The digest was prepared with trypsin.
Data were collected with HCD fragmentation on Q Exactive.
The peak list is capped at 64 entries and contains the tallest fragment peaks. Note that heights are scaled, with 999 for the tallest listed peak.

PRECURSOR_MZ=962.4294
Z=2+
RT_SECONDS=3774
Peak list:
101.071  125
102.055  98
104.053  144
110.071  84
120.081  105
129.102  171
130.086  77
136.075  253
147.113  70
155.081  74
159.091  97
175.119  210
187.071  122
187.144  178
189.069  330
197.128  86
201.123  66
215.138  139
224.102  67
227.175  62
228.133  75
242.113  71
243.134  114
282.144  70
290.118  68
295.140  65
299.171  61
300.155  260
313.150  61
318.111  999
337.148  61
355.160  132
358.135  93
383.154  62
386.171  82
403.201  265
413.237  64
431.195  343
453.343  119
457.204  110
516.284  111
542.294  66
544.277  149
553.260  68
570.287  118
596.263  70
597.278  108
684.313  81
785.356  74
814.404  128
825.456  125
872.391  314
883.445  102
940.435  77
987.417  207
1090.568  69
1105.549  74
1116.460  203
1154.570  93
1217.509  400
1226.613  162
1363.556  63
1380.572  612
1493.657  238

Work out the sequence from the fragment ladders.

For precursor m/z 962.4294 and charge 2+: neutral mass 1922.844 Da.

The y-ion series, read from the C-terminus, with a start of 19.018 (water plus a proton):
y1 175.119: +156.101 = R
y? 597.278: +422.159 = residues left unassigned
y? 684.313: +87.035 = S
y? 785.356: +101.043 = T
y? 872.391: +87.035 = S
y? 987.417: +115.026 = D
y? 1116.460: +129.043 = E
y? 1217.509: +101.049 = T
y? 1380.572: +163.063 = Y
y? 1493.657: +113.085 = L/I
MH+ minus the last y ion: 430.19 = residues left unassigned

b ions read from the N-terminal end; the starting point is a proton (1.007):
b2 189.069: +188.062 = a gap that may be G + M, or S + T (this step gives no order)
b3 318.111: +129.042 = E
b4 431.195: +113.084 = L/I
b5 544.277: +113.082 = L/I

These steps get as far as [188.062 Da]ELLYTEDSTS[422.159 Da]R, leaving the gaps open. L stands for leucine or isoleucine, which have the same mass.

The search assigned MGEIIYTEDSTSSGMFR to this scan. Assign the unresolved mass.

MG accounts for the 188.062 gap (calc. 188.062).
SGMF accounts for the 422.159 gap (calc. 422.162).
The peptide's calculated mass is 1922.839 Da.

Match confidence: confident, 99%
Peak identities: 175.119 y1; 597.278 y5; 684.313 y6; 785.356 y7; 872.391 y8; 987.417 y9; 1116.460 y10; 1217.509 y11; 1380.572 y12; 1493.657 y13; 189.069 b2; 318.111 b3; 431.195 b4; 544.277 b5; 1363.556 y12-NH3; 290.118 a3; 403.201 a4; 516.284 a5; 187.071 internal-GE; 215.138 internal-EI-CO; 227.175 internal-II; 243.134 internal-EI; 282.144 internal-GEI-H2O; 300.155 internal-GEI; 413.237 internal-GEII; 102.055 imm. E; 104.053 imm. M; 120.081 imm. F; 136.075 imm. Y